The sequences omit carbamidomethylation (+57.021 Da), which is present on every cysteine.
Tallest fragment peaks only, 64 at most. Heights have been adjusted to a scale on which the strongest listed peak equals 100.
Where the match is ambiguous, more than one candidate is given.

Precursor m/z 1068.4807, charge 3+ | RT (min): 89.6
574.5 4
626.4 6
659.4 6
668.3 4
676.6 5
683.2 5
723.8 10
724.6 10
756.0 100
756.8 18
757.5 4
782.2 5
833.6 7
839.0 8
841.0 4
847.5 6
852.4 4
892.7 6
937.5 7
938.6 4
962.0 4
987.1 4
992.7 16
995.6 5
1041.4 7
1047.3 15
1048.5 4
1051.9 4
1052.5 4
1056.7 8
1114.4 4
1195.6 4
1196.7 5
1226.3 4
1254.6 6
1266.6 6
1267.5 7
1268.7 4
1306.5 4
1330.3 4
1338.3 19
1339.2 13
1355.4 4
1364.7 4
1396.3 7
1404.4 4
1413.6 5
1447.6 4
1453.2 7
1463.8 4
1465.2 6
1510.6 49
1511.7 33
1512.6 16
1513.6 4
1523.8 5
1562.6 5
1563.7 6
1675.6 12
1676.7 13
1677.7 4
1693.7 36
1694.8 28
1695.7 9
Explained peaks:
- y5, 659.4
- y7 +YD, 937.5
- y9 +EE, 1195.6
- y10 +A, 1266.6
- y11 +M[Oxidation], 1413.6
- y12 +P, 1510.6
- y12^2+, 756.0
- y14^2+ +GI, 841.0
- y23^2+, 1338.3
- y26^3+ +AND, 992.7
- b6, 626.4
- b14, 1523.8
- b16 +GI, 1693.7
- b16^2+, 847.5
- b15-18, 1562.6
- b16-18, 1675.6
- y7 13C, 938.6
- y12 13C, 1511.7
- b16-18 13C, 1676.7
- b16 13C, 1694.8
Candidate sequences:
- EVANDPAGPHNEYEGIPM[Oxidation]AEEYDYVHLK (90%)
PTMs: oxidation on M18
Formula: C141H203N35O49S
Calculated mass: 3202.4190 Da
Intensity explained: 57%
Bonds covered: 10 of 27
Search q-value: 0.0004
Protein match: Embryonal Fyn-associated substrate (Efs, Q64355)
Species: Mus musculus
Precursor neutral mass: 3202.420 Da

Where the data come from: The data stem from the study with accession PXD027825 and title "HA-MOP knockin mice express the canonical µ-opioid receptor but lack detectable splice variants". Sample: Mus musculus. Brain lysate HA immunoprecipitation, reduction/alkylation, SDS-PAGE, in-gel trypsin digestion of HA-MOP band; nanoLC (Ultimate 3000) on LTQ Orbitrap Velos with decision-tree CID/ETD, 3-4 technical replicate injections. Proteolysis was carried out with trypsin. Acquired on LTQ Orbitrap Velos with CID. Fragments were measured at unit resolution, so match them within 0.5 m/z.